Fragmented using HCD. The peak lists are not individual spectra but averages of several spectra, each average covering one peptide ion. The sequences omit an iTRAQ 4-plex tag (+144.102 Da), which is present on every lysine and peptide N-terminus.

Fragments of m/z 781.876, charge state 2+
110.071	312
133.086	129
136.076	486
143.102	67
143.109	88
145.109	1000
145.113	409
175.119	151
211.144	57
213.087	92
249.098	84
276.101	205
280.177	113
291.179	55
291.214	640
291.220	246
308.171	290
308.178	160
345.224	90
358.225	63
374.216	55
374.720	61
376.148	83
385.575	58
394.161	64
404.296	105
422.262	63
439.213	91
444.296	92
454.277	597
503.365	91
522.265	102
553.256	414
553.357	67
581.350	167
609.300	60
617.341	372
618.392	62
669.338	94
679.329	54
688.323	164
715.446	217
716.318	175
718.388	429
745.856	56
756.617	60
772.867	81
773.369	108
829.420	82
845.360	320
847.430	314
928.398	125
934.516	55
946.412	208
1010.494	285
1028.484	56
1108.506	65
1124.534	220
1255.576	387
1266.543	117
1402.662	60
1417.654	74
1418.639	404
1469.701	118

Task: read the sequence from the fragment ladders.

The precursor m/z of 781.876 at charge 2+ translates to a neutral mass of 1561.737 Da.

y series, C-terminal end first, starting from the mass of water plus a proton (19.018):
y1 291.214: +272.196 = K(+144.10)
y2 454.277: +163.063 = Y
y3 617.341: +163.064 = Y
y4 718.388: +101.047 = T
y5 847.430: +129.042 = E
y6 1010.494: +163.064 = Y
y7 1124.534: +114.040 = N
y8 1255.576: +131.042 = M
The last y ion falls 307.17 short of MH+, which corresponds to Y with the terminal +144.10

The b ions, taken from the N-terminus, build up from a proton (1.007):
b1 308.171: +307.164 = Y with the terminal +144.10
b2 439.213: +131.042 = M
b3 553.256: +114.043 = N
b4 716.318: +163.062 = Y
b5 845.360: +129.042 = E
b6 946.412: +101.052 = T
MH+ less water exceeds the last b ion by 598.32, corresponding to an unassigned stretch

YMNYETYYK matches; calculated mass 1561.737 Da.

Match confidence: very strong
Fragment ions:
mz,ion
136.08,imm(Y)
145.11,tag ion
280.18,a1
291.21,y1
308.17,b1
376.15,YET-H2O internal
394.16,YET internal
439.21,b2
454.28,y2
553.26,b3
617.34,y3
688.32,a4
716.32,b4
718.39,y4
772.87,p-H2O++
773.37,p-NH3++
829.42,y5-H2O
845.36,b5
847.43,y5
928.40,b6-H2O
946.41,b6
1010.49,y6
1124.53,y7
1255.58,y8